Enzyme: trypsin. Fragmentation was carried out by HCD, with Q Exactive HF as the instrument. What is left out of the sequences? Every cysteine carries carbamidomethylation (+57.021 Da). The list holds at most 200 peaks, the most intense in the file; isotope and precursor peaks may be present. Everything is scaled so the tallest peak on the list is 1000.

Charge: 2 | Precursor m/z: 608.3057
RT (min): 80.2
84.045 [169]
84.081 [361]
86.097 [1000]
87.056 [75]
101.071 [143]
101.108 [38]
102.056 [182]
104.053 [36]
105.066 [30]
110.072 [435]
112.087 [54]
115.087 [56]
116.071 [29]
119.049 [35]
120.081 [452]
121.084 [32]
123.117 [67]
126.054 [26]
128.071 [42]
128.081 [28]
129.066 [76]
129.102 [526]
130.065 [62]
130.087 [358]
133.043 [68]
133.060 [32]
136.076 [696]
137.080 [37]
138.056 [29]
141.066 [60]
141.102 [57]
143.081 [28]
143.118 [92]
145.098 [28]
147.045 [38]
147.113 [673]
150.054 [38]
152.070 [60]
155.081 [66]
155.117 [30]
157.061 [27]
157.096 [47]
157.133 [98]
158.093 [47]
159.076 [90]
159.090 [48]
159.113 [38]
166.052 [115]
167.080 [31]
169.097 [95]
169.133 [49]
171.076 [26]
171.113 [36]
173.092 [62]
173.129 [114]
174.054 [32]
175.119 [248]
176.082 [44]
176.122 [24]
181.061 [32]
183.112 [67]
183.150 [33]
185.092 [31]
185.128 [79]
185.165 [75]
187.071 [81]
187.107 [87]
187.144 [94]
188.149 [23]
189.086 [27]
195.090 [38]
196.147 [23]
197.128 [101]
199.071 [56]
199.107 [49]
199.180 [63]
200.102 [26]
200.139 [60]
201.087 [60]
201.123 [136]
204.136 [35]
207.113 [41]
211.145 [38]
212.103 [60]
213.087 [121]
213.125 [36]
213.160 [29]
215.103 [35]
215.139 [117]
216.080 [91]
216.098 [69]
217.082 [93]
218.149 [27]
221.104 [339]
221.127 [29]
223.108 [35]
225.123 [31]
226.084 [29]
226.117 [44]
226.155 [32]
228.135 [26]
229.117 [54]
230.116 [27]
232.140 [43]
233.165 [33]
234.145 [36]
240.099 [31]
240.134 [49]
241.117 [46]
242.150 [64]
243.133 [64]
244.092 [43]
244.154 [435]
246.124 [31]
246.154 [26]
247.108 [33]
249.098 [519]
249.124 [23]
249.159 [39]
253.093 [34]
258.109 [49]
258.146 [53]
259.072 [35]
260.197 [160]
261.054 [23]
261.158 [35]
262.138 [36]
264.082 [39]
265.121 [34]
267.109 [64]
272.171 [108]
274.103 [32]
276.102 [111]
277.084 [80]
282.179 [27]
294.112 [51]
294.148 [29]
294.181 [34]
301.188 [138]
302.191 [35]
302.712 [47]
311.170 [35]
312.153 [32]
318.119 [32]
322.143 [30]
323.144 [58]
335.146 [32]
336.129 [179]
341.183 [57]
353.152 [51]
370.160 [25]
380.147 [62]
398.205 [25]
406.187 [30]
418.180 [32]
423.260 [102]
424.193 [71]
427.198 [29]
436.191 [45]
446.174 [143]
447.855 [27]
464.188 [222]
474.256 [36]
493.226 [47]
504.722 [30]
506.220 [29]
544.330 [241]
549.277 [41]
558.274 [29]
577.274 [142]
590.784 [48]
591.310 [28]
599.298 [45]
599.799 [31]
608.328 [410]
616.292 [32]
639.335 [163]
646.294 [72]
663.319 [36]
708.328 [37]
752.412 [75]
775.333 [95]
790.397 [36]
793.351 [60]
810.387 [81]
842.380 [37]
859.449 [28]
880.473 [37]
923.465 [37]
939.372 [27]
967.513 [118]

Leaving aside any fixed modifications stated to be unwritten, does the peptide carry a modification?
Yes, the peptide has cyclisation to pyroglutamate on the N-terminus.

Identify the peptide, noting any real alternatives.
#1 [-17.0265]-QHSQISEYLK, probability 99%

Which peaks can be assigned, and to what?
ion	m/z
a1	84.05
imm K-17	84.08
imm L/I	86.10
imm Q	101.07
imm K	101.11
imm E	102.06
imm H	110.07
y1-18	129.10
y1-17	130.09
imm Y	136.08
imm Y+i	137.08
y1	147.11
internal IS-28	173.13
internal IS-18	183.11
internal SE-28	189.09
internal SE-18	199.07
internal IS	201.12
internal SQ	216.10
internal SE	217.08
a2	221.10
internal QI	242.15
b2	249.10
y2	260.20
b3-18	318.12
b3	336.13
internal SEY	380.15
y3	423.26
a4	436.19
b4-18	446.17
b4	464.19
internal ISEY	493.23
a5	549.28
b5	577.27
p-18^2	599.30
p-18^2+i	599.80
y5	639.34
b6-18	646.29
y6	752.41
b7-18	775.33
b7	793.35
y7	880.47
y8	967.51